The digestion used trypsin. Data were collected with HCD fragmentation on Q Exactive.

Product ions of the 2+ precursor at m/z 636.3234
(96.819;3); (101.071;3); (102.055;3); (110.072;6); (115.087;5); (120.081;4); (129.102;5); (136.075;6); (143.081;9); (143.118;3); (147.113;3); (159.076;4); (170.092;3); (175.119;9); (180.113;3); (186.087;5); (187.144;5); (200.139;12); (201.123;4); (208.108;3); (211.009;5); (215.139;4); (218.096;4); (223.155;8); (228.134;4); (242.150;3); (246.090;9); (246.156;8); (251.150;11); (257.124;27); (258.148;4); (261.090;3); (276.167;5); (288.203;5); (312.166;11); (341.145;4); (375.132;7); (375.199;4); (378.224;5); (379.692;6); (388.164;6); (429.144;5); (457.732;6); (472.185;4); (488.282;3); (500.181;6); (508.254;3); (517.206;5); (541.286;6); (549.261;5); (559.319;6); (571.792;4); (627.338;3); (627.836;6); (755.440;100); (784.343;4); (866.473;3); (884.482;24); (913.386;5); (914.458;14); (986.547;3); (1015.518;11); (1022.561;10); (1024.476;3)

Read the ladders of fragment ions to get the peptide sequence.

Precursor m/z 636.3234, charge 2+, neutral mass 1270.632 Da.

Starting from water plus a proton (19.018), the y series reads from the C-terminus:
y1 175.119: +156.101 = R
y2 246.156: +71.037 = A
y3 375.199: +129.043 = E
y4 488.282: +113.083 = L/I
y5 559.319: +71.037 = A
y7 755.440: +196.121 = a gap (could be P + V, in either order)
y8 884.482: +129.042 = E
y9 1015.518: +131.036 = M
From the final y ion to the whole peptide (MH+): 256.12 = a gap consistent with Q + Q

We read the b series from the N-terminus, starting from a proton (1.007):
b2 143.081: +142.074 = a gap consistent with A + A
b3 257.124: +114.043 = N
b4 388.164: +131.040 = M
b5 517.206: +129.042 = E

Combined: <142.074>NME<196.121>ALEAR. These steps give only the mass of each gap. Leu and Ile weigh the same, so both are written L.

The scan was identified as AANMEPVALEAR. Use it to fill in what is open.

Gap 142.074 -> AA (142.074)
Gap 196.121 -> PV (196.121)
Its calculated mass is 1270.634 Da, and the precursor gives 1270.632.

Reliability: very strong, 99%
Fragment assignments: imm E at 102.055, a2+ at 115.087, b2+ at 143.081, y1+ at 175.119, int. AN at 186.087, int. NM-CO at 218.096, int. NM at 246.090, y2+ at 246.156, b3+ at 257.124, int. ME at 261.090, int. NME at 375.132, y3+ at 375.199, y7++ at 378.224, b4+ at 388.164, int. NMEP at 472.185, y4+ at 488.282, b5-NH3+ at 500.181, b5+ at 517.206, y5+ at 559.319, y7+ at 755.440, y8-H2O+ at 866.473, y8+ at 884.482, y9+ at 1015.518